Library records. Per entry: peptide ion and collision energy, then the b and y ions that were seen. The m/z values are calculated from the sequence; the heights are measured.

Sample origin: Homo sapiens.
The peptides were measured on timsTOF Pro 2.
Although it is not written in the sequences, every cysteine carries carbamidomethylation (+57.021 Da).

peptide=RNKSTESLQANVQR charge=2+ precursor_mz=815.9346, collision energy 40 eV
516.289 : 744 y4 / 587.326 : 427 y5
716.369 : 1000 b6 / 803.401 : 419 b7
828.469 : 786 y7 / 915.501 : 453 y8
916.485 : 248 b8 / 1044.543 : 564 y9
1115.580 : 513 b10 / 1145.591 : 367 y10
1229.623 : 350 b11 / 1232.623 : 615 y11
1328.692 : 419 b12

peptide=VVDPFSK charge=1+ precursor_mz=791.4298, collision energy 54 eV
234.145 : 509 y2 / 314.171 : 127 b3
381.213 : 1000 y3 / 478.266 : 545 y4
558.292 : 260 b5 / 593.293 : 545 y5
692.361 : 394 y6

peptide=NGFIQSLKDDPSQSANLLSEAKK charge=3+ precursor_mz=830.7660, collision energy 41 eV
319.140 : 743 b3 / 346.245 : 637 y3
432.224 : 540 b4 / 451.769 : 1000 y8²⁺
559.777 : 982 b10²⁺ / 560.283 : 734 b5
562.320 : 690 y5 / 594.833 : 779 y11²⁺
608.304 : 850 b11²⁺ / 647.315 : 513 b6
675.404 : 487 y6 / 686.875 : 708 y13²⁺
715.849 : 593 b13²⁺ / 759.365 : 690 b14²⁺
760.399 : 655 b7 / 788.488 : 398 y7
794.884 : 451 b15²⁺ / 851.905 : 336 b16²⁺
865.950 : 770 y16²⁺ / 888.494 : 425 b8
902.531 : 965 y8 / 908.447 : 558 b17²⁺
922.492 : 566 y17²⁺ / 964.989 : 938 b18²⁺
966.008 : 1000 y18²⁺ / 973.568 : 655 y9
1003.521 : 699 b9 / 1030.037 : 761 y19²⁺
1060.600 : 496 y10 / 1086.579 : 664 y20²⁺
1118.548 : 646 b10 / 1160.113 : 858 y21²⁺
1172.593 : 584 b22²⁺ / 1188.658 : 876 y11
1215.600 : 672 b11 / 1275.690 : 310 y12
1302.632 : 80 b12 / 1372.743 : 956 y13